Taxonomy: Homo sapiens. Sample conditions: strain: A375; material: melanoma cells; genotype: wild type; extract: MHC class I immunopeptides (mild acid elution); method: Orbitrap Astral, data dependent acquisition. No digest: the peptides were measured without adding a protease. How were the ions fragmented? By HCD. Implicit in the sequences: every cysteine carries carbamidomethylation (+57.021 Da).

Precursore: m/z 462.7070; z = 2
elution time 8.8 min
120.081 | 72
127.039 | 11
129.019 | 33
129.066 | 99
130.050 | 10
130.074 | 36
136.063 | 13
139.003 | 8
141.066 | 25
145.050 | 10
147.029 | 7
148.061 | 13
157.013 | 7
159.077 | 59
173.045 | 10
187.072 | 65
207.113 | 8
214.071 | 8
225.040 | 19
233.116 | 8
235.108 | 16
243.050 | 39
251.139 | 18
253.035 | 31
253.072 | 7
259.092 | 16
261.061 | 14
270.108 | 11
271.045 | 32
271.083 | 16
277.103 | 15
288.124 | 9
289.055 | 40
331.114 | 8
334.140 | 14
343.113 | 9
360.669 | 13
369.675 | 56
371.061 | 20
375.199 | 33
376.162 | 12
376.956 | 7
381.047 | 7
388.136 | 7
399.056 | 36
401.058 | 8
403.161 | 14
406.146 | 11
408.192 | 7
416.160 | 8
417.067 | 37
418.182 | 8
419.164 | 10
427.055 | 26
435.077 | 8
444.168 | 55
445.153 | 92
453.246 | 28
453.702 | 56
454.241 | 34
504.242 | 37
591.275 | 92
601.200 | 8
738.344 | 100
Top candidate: GEFSEARE, very strong
Modifications: none; Calculated mass: 923.3985 Da; Explained intensity: 38%; Observed mass: 923.399 Da; Order not fixed by the main ion series: G1-E2, A6-R7
Fragment matches: 120.081 (Imm-F) | 130.050 (y1-H2O+) | 148.061 (y1+) | 159.077 (a2+) | 187.072 (b2+) | 334.140 (b3+) | 360.669 (y6-H2O++) | 369.675 (y6++) | 375.199 (y3+) | 403.161 (b4-H2O+) | 453.702 (precursor-H2O++) | 504.242 (y4+) | 591.275 (y5+) | 738.344 (y6+)